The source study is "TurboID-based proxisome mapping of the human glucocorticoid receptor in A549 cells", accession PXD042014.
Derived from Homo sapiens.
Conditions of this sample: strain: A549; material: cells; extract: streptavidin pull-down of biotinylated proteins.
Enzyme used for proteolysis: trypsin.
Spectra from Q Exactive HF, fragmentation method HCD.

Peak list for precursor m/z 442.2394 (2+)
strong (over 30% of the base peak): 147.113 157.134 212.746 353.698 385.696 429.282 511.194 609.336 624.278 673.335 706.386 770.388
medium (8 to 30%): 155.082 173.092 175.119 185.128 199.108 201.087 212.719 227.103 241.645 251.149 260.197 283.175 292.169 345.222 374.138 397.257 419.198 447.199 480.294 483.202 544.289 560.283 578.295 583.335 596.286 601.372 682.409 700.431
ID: IPEM[Oxidation]HLK
ID confidence: confident, 99%
Alternative assignments: none
Elemental formula: C39H66N10O11S
Precursor error: +1.0 ppm
Bonds covered: 6 of 6
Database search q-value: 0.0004
Protein match: Neuroblast differentiation-associated protein AHNAK (AHNAK, Q09666)
Observed mass: 882.464 Da
Residues whose order the peaks leave open: none
What each peak is: y(1) = 147.113; y(2) = 260.197; y(6)-CH4SO²⁺ = 353.698; internal PEM[Oxidation] = 374.138; y(6)²⁺ = 385.696; y(3) = 397.257; y(4)-CH4SO = 480.294; internal PEM[Oxidation]H = 511.194; y(4) = 544.289; b(5)-CH4SO = 560.283; a(5) = 596.286; y(5)-CH4SO = 609.336; b(5) = 624.278; y(5) = 673.335; y(6)-CH4SO = 706.386; y(6) = 770.388